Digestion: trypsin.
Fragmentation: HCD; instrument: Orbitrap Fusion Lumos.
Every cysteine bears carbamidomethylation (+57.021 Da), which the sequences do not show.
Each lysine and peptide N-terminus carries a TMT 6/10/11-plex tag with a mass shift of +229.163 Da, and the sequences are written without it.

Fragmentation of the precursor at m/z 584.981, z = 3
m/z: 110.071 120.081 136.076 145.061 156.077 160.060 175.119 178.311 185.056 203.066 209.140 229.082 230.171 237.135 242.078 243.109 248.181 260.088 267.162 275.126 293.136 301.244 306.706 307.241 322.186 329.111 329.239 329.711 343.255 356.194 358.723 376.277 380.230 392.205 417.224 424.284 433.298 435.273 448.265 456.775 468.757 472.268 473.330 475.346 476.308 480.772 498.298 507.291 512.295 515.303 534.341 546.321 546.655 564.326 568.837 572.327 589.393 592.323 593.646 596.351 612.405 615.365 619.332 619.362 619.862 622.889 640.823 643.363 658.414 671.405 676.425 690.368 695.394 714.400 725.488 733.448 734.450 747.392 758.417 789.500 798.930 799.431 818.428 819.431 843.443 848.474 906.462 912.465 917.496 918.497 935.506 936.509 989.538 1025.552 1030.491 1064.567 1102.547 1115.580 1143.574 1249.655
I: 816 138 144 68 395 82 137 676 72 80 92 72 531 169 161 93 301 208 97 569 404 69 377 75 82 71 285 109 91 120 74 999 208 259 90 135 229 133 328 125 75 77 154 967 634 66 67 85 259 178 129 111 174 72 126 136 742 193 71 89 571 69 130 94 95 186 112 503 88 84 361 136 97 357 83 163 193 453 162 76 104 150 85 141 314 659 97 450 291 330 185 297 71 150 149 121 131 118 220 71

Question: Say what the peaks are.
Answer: y1 156.077; y2 293.136; y3 392.205; y5 619.332; y6 690.368; y7 747.392; y8 818.428; b1 329.239; b2 476.308; b3 589.393; b4 676.425; b5 733.448; b6 848.474; b7 935.506; b14(2+) 799.431; y2-18 275.126; b4-18 658.414; b7-18 917.496; a1 301.244; int. SGD-18 242.078; int. GAN 243.109; int. SGD 260.088; int. GANI 356.194; imm H 110.071; imm F 120.081; tag ion 230.171; b7-18+i 918.497

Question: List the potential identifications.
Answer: VFLSGDSAGANIVHH
Conf.: high, 99%
Other contenders: none

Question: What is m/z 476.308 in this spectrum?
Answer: The peak at m/z 476.308 is the ion b2, which here means the first 2 residues (VF), charge 1+.

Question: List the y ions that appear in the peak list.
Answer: y1, y2, y3, y5, y6, y7 and y8.

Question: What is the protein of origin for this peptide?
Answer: Probable carboxylesterase 12 (CXE12, Q9SMN0), residues 156 to 170 (not unique: other genes encoding it, 2).

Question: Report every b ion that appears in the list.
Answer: b1, b2, b3, b4, b5, b6, b7 and b14.